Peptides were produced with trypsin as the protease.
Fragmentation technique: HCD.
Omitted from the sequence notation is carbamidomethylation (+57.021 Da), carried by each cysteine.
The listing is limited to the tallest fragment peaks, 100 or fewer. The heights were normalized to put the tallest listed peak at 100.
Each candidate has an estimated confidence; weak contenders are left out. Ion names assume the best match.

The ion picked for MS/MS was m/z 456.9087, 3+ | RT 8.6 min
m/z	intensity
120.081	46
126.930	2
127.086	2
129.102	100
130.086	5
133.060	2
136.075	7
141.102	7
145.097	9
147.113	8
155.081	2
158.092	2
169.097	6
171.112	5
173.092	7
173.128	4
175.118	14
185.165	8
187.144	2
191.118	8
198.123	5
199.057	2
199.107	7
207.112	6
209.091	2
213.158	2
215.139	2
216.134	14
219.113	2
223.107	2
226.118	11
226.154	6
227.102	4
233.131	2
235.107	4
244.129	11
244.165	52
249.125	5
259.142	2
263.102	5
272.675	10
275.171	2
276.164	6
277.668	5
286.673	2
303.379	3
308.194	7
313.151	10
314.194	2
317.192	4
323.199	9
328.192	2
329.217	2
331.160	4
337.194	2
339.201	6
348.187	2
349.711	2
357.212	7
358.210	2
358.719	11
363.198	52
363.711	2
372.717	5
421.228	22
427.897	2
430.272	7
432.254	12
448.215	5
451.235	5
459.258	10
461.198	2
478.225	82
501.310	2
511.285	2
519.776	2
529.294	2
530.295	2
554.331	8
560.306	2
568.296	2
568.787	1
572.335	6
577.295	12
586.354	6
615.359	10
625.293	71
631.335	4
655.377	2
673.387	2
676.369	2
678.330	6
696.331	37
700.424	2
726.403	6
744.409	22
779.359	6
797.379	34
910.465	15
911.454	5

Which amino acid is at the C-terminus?
Arginine, written R.

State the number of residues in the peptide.
It contains 12 residues.

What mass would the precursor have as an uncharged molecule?
It comes to 1367.704 Da, via (m/z − 1.00728) × 3.

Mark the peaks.
y1 at 175.118; y2 at 276.164; y3 at 363.198; y4 at 478.225; y5 at 625.293; y5²⁺ at 313.151; y6 at 696.331; y7 at 797.379; y8 at 910.465; y9²⁺ at 519.776; y10²⁺ at 577.295; y11³⁺ at 427.897; b2 at 216.134; b3 at 331.160; b4 at 459.258; b5 at 572.335; b5²⁺ at 286.673; b6 at 673.387; b6²⁺ at 337.194; b7²⁺ at 372.717; y1-NH3 at 158.092; y2-NH3 at 259.142; y4-NH3 at 461.198; y10-NH3²⁺ at 568.787; b2-H2O at 198.123; b2-NH3 at 199.107; b5-H2O at 554.331; b5-H2O²⁺ at 277.668; b6-H2O at 655.377; b6-H2O²⁺ at 328.192; b7-H2O²⁺ at 363.711; p-NH3³⁺ at 451.235; internal TA-CO at 145.097; internal TA-H2O at 155.081; internal TA at 173.092; internal IT-CO at 187.144; internal AF-CO at 191.118; internal IT at 215.139; internal AF at 219.113; internal FD-CO at 235.107; internal KD at 244.129; internal FD at 263.102; internal DKI at 357.212; imm F at 120.081

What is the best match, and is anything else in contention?
SKDKITAFDSTR (very strong)